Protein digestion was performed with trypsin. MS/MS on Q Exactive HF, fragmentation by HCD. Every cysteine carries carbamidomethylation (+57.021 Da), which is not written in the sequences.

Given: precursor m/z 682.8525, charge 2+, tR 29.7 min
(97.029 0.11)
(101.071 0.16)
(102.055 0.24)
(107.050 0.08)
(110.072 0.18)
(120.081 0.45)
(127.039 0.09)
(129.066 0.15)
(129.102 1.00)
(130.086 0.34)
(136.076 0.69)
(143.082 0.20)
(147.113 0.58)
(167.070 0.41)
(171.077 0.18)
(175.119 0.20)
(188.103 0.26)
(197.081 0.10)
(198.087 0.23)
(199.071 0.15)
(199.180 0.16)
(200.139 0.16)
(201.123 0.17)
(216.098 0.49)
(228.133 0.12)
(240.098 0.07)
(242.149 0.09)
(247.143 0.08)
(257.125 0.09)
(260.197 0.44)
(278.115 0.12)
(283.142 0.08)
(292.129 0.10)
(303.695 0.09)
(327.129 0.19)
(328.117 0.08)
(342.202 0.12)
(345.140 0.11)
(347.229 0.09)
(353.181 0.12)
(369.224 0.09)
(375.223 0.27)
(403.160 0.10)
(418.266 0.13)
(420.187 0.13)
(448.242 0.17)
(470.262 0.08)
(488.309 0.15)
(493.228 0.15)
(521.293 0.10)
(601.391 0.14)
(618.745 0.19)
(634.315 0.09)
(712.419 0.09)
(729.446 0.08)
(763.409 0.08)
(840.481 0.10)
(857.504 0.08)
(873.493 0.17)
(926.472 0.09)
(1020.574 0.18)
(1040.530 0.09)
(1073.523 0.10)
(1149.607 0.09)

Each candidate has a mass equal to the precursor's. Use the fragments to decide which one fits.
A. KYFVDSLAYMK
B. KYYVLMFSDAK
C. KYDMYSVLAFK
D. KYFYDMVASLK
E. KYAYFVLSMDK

Candidate D: KYFYDMVASLK.

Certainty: 99%
Fragment assignments:
147.11  y1
260.20  y2
347.23  y3
418.27  y4
763.41  y7
926.47  y8
129.10  y1-H2O
130.09  y1-NH3
120.08  F immonium
136.08  Y immonium